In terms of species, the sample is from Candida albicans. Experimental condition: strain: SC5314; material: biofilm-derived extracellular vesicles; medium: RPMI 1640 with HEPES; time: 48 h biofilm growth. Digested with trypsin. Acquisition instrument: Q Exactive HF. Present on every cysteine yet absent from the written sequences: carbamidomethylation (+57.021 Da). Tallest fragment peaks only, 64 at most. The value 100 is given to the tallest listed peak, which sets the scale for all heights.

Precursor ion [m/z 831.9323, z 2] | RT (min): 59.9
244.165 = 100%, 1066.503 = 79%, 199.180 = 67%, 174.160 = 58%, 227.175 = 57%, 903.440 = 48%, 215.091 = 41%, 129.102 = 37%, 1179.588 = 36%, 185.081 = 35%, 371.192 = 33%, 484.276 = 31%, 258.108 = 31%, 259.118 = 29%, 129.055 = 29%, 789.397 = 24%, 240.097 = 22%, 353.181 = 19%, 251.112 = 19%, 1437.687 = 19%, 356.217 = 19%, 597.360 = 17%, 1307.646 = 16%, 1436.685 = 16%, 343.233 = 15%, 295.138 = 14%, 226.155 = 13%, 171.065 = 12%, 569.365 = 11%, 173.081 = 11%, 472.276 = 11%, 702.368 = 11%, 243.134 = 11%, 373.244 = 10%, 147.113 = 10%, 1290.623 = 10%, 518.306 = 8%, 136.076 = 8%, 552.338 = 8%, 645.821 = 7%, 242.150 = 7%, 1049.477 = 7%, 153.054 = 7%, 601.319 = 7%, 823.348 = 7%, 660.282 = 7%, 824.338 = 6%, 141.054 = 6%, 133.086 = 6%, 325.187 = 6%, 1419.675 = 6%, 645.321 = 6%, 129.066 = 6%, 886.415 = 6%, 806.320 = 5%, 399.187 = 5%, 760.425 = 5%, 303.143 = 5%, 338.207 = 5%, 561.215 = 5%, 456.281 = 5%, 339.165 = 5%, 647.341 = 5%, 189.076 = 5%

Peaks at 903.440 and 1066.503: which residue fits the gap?
It works out to 163.063, which fits tyrosine (Y) (residue mass 163.063).

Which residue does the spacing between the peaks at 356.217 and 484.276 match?
Taking the difference yields 128.059, in agreement with glutamine (Q), residue mass 128.059.

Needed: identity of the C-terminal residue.
K, that is, lysine.

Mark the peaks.
244.165 (y2), 1066.503 (y9), 199.180 (a2), 227.175 (b2), 903.440 (y8), 129.102 (y1-H2O), 1179.588 (y10), 371.192 (internal LEQ), 484.276 (b4), 258.108 (internal EQ), 789.397 (y7), 240.097 (internal EQ-H2O), 353.181 (internal LEQ-H2O), 1437.687 (y12 M+1), 356.217 (b3), 597.360 (b5), 1307.646 (y11), 1436.685 (y12), 343.233 (y3), 226.155 (y2-H2O), 569.365 (a5), 472.276 (y4), 702.368 (y6), 243.134 (internal LE), 147.113 (y1), 1290.623 (y11-NH3), 136.076 (imm Y), 645.821 (y11-H2O++ M+1), 242.150 (internal QL), 1049.477 (y9-NH3), 601.319 (y5), 645.321 (y11-H2O++), 886.415 (y8-NH3), 760.425 (b6), 338.207 (b3-H2O), 456.281 (a4)

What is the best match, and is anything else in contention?
LLEQLYNSTEEVPK
How sure: firm, 99%

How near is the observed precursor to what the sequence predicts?
Using the theoretical m/z of 831.9329, one obtains an error of -0.7 ppm.

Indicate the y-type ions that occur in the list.
y1, y2, y3, y4, y5, y6, y7, y8, y9, y10, y11 and y12.

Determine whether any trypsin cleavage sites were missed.
No, none.

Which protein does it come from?
Transaldolase (TAL1, Q5A017), residues 250 to 263.